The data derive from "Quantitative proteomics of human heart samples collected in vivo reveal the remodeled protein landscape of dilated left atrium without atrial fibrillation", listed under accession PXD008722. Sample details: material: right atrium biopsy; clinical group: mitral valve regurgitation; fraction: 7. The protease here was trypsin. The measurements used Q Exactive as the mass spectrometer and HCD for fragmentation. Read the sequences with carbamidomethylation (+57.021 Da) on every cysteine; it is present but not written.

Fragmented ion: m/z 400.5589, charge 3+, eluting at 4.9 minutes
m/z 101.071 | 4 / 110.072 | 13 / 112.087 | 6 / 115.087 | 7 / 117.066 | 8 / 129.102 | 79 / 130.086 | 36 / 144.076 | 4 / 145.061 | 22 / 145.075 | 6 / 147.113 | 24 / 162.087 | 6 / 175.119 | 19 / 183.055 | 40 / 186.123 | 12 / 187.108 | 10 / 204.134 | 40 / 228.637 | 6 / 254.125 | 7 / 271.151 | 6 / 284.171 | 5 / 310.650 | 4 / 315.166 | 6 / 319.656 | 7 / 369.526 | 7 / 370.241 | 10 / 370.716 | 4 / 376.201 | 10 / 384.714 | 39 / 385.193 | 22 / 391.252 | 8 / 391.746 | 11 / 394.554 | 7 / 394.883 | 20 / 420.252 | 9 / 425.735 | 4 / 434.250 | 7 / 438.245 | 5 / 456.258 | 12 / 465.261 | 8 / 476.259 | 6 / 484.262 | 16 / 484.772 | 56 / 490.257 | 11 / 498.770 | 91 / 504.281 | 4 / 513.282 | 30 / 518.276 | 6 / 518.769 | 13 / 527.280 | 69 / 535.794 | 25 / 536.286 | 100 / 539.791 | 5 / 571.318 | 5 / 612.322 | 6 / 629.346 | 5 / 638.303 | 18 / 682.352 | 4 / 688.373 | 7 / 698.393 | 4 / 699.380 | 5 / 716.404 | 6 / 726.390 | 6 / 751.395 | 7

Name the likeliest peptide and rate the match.
NRGGVQRVEGK
Probability: 0.99
Not ruled out: n/a

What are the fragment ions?
101.071 (Q immonium), 112.087 (R-NH3 immonium), 129.102 (y1-H2O), 130.086 (y1-NH3), 147.113 (y1), 186.123 (y2-H2O), 187.108 (y2-NH3), 204.134 (y2), 254.125 (b2-NH3), 271.151 (b2), 315.166 (y3-H2O), 376.201 (b7-NH3++), 384.714 (b7++), 385.193 (b4), 394.554 (precursor-H2O+++), 394.883 (precursor-NH3+++), 425.735 (b8-NH3++), 434.250 (b8++), 456.258 (y9-H2O++), 465.261 (y9++), 484.262 (b5), 490.257 (b9-NH3++), 498.770 (b9++), 518.276 (b10-H2O++), 518.769 (b10-NH3++), 527.280 (b10++), 571.318 (y5-NH3), 612.322 (b6), 698.393 (y6-H2O), 699.380 (y6-NH3), 716.404 (y6), 751.395 (b7-NH3)

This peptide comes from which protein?
Golgi to ER traffic protein 4 homolog (GET4, Q7L5D6), residues 19 to 29.

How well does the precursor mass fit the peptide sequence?
Calculated m/z: 400.5583; error: +1.5 ppm.

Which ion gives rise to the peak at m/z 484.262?
Identity of m/z 484.262: b5 - the first 5 residues (NRGGV), charge 1+.